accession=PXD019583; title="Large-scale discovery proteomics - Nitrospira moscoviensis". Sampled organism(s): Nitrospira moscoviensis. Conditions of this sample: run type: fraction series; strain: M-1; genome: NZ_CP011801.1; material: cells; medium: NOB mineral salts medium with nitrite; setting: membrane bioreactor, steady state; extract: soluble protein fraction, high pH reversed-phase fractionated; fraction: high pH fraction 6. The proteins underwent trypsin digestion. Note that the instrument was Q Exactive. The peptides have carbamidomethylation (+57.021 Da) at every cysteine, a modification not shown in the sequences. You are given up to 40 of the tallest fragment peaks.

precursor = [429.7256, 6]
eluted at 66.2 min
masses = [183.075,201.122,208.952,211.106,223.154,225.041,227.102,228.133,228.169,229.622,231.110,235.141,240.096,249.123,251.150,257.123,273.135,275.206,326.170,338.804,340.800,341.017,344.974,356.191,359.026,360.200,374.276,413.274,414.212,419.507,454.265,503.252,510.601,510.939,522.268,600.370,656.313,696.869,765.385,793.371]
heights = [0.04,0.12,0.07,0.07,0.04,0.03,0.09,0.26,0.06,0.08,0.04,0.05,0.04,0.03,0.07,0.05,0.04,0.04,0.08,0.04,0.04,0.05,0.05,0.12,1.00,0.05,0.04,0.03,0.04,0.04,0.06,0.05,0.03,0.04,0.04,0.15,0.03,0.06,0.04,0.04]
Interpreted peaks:
b2: 228.133
y5: 600.370
b3: 356.191
internal PEV: 326.170
b2-NH3: 211.106
y11 2+: 696.869
internal PEVK: 454.265
b4: 503.252
internal LHY: 414.212
y2: 275.206
y12 3+ isotope: 510.939
y3: 374.276
y12 3+: 510.601
Likeliest peptide: VQQFEADLLHYVQQHHPEVKK
Certainty: highly likely, 90%
Cleavages seen: 8 of 20 | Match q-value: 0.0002 | Protein: ATP synthase subunit alpha (atpA, A0A0K2G725) | Location: 453-473